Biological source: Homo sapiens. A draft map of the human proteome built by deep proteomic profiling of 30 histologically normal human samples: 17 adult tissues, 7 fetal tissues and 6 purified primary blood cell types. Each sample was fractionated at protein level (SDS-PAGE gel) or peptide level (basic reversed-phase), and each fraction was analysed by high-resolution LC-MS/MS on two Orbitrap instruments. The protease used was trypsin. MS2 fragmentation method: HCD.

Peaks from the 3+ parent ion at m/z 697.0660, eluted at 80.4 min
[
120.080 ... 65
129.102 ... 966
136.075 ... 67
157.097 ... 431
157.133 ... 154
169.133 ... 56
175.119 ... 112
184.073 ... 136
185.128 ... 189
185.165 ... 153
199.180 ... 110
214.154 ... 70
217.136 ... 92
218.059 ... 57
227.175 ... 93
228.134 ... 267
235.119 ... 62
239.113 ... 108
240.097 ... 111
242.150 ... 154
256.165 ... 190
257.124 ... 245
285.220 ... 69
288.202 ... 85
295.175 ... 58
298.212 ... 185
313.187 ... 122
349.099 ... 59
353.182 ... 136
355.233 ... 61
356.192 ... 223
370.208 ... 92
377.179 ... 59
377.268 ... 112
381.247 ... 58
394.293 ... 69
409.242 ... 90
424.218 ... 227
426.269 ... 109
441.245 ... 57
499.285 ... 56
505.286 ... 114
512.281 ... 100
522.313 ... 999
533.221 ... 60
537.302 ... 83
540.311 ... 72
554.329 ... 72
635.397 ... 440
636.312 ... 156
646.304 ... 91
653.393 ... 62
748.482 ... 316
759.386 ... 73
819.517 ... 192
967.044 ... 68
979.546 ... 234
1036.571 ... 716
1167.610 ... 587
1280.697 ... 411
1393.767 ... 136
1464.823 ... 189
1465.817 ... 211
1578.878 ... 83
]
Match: (carb)-IVQQIAILMGC(cam)AILPHLR
Certainty: confident, 99%
Close rivals: none close
Modified residues: carbamylation on the N-terminus and carbamidomethylation on C11; Formula: C93H161N27O23S2; Monoisotopic mass: 2088.1700 Da; Precursor mass error: +2.9 ppm; Matched intensity: 78%; Bonds covered: 15 of 17; Protein match: Splicing factor 3B subunit 1 (SF3B1, O75533); Taxon: Homo sapiens; Measured neutral mass: 2088.176 Da
Fragment matches: y1 175.119, y2 288.202, y4 522.313, y5 635.397, y6 748.482, y7 819.517, y8 979.546, y9 1036.571, y10 1167.610, y11 1280.697, y12 1393.767, y13 1464.823, y17++ 967.044, b1 157.097, b2 256.165, b4 512.281, y4-NH3 505.286, a1 129.102, IA-CO internal 157.133, IA internal 185.128, IL-CO internal 199.180, QI-CO internal 214.154, GC(cam) internal 218.059, IL internal 227.175, VQ internal 228.134, PH internal 235.119, QI internal 242.150, QQ internal 257.124, IAI internal 298.212, QIA internal 313.187, MGC(cam) internal 349.099, VQQ internal 356.192, QQI internal 370.208, QIAI internal 426.269, QQIA internal 441.245, y13 iso1 1465.817